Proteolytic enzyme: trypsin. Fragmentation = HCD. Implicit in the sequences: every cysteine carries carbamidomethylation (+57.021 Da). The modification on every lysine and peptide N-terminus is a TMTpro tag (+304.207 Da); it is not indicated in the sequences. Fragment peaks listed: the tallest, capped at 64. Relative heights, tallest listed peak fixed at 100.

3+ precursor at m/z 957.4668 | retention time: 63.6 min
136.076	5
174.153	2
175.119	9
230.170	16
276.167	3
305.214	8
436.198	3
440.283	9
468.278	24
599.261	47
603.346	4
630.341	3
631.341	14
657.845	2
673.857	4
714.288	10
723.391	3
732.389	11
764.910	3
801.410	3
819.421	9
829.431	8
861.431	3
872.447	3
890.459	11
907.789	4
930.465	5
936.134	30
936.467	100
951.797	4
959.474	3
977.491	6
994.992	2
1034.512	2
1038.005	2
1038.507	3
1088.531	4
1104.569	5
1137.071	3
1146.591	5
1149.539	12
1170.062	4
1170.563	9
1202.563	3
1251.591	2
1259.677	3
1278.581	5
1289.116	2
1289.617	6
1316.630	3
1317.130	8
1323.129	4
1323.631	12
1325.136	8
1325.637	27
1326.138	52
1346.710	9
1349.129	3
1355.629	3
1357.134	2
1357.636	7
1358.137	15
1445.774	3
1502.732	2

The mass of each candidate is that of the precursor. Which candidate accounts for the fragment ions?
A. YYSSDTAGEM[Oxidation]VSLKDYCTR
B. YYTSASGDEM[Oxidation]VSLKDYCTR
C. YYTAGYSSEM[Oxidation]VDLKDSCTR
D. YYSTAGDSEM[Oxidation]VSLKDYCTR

YYTSASGDEM[Oxidation]VSLKDYCTR, listed as B.

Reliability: firm
Explained peaks: y4 (599.26), precursor-CH4SO+++ (936.13), b1 (468.28), b2 (631.34), b8 (1149.54), b5 (890.46), b3 (732.39), y5 (714.29), a1 (440.28), y8 (1346.71), y1 (175.12), b4 (819.42), cleaved tag (305.21), y11-CH4SO++ (829.43), b6 (977.49), b17-H2O++ iso1 (1289.62), y6 (1146.59), b9 (1278.58), imm. Y (136.08), precursor-NH3+++ (951.80), a2 (603.35), y8++ (673.86), y7 (1259.68), y3 (436.20), b4-H2O (801.41), y9++ (723.39), y11++ (861.43), b6-H2O (959.47), y7++ (630.34), b5-H2O (872.45), y2 (276.17), y9 (1445.77), b7 (1034.51), b17-H2O++ (1289.12)